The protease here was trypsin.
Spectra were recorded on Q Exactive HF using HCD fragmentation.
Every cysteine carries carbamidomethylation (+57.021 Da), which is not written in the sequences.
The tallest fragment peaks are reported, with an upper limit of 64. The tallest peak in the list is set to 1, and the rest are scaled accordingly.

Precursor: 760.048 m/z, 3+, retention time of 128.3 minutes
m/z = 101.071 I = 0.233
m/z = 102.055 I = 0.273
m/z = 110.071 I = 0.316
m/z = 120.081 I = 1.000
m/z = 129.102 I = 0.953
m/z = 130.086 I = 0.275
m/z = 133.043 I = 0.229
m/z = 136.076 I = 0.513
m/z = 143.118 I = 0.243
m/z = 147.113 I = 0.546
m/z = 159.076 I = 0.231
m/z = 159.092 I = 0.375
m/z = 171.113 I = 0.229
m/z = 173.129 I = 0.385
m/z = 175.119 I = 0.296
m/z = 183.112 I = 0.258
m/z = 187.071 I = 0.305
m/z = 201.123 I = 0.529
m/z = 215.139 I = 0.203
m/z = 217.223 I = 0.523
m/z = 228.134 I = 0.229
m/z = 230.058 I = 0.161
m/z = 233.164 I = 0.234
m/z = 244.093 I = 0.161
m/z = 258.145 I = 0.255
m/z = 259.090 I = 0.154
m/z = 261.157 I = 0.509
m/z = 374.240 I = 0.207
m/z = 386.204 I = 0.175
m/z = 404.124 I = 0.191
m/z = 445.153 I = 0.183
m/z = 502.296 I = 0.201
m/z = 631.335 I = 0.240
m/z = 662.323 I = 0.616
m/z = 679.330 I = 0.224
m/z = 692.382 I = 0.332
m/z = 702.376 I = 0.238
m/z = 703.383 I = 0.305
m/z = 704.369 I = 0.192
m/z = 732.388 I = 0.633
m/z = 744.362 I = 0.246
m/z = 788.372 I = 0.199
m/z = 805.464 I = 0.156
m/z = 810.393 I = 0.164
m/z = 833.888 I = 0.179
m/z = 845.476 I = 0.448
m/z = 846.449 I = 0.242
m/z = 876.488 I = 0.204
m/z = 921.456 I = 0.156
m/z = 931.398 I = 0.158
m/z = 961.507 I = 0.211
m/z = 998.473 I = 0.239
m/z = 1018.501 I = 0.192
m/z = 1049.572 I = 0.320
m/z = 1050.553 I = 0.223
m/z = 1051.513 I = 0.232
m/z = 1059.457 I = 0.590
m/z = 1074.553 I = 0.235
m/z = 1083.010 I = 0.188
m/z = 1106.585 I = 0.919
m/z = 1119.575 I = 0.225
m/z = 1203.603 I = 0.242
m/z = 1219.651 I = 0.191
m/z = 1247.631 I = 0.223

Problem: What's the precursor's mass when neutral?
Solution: From (m/z − 1.00728) × 3 we get 2277.122 Da.

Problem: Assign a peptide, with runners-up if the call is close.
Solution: ISEDNKDEQIGGFLTEQLNK
Conf.: confident, 99%

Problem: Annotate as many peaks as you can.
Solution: imm. Q (101.07); imm. E (102.06); imm. F (120.08); y1-H2O (129.10); y1-NH3 (130.09); y1 (147.11); a2 (173.13); b2-H2O (183.11); b2 (201.12); IGG internal (228.13); y2 (261.16); y3 (374.24); y4 (502.30); y5 (631.34); y6 (732.39); y7 (845.48); b8 (931.40); y9 (1049.57); b9 (1059.46); y19²⁺ (1083.01); y10 (1106.59); y11 (1219.65)

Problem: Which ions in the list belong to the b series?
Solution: b2, b8 and b9.

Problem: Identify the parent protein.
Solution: Islet cell autoantigen 1-like protein (ICA1L, Q8NDH6), residues 270 to 289.

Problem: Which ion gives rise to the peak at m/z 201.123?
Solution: For m/z 201.123, the assignment is b2: the first 2 residues (IS), charge 1+.